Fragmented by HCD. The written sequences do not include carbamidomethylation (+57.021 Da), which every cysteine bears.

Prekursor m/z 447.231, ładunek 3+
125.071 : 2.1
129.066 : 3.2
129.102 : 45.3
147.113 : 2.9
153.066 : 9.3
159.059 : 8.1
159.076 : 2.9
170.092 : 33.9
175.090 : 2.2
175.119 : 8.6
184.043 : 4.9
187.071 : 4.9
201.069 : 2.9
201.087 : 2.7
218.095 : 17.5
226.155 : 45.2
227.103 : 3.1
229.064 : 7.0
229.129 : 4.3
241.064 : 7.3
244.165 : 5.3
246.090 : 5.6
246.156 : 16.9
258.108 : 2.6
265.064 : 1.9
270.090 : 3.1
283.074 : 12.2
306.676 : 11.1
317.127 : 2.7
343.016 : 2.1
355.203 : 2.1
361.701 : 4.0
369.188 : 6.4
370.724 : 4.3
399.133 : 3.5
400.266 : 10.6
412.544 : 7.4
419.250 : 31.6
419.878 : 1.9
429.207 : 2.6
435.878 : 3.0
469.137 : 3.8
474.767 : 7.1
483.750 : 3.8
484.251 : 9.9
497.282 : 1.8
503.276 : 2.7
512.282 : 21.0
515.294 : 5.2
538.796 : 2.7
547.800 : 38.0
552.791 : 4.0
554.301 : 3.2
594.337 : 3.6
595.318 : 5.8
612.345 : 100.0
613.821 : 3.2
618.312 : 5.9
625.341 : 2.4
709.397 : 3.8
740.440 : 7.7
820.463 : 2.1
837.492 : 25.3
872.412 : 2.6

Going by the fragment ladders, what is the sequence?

Given a precursor m/z of 447.231 and a charge of 3+, the neutral mass equals 1338.671 Da.

Series: y; read from: C-terminus; start: water plus a proton (19.018):
y1 147.113: +128.095 = K
y2 244.165: +97.052 = P
y3 400.266: +156.101 = R
y4 515.294: +115.028 = D
y5 612.345: +97.051 = P
y6 740.440: +128.095 = K
y7 837.492: +97.052 = P
From the end of the y ladder to the whole peptide (MH+): 502.19 = an unresolved gap

Stepping through the b ions from the N-terminus, beginning from a proton (1.007):
b2 246.090: +245.083 = maybe M + N; order not shown
b3 317.127: +71.037 = A

Between the cleavages of b 317.127 and y 837.492, by the precursor mass: 186.07 = maybe W, or A + D, or E + G; order not shown

The steps fix <245.083>A<186.07>PKPDRPK, where a mass stands for residues that they leave open.

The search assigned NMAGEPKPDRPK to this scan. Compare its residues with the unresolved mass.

245.083: NM, 245.083 by calculation
186.07: GE, 186.064 by calculation
Peptide mass: 1338.671 Da (calculated).

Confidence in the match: secure
Annotated peaks:
129.066: internal AG
129.102: y1-H2O
147.113: y1
159.076: internal GE-CO
187.071: internal GE
218.095: a2
226.155: y2-H2O
227.103: internal EP
229.064: b2-NH3
244.165: y2
246.090: b2
258.108: internal AGE
306.676: y5++
317.127: b3
369.188: internal PDR
370.724: y6++
400.266: y3
419.250: y7++
474.767: y8-H2O++
497.282: y4-H2O
503.276: y9-H2O++
512.282: y9++
515.294: y4
538.796: y10-H2O++
547.800: y10++
594.337: y5-H2O
595.318: y5-NH3
612.345: y5
740.440: y6
820.463: y7-NH3
837.492: y7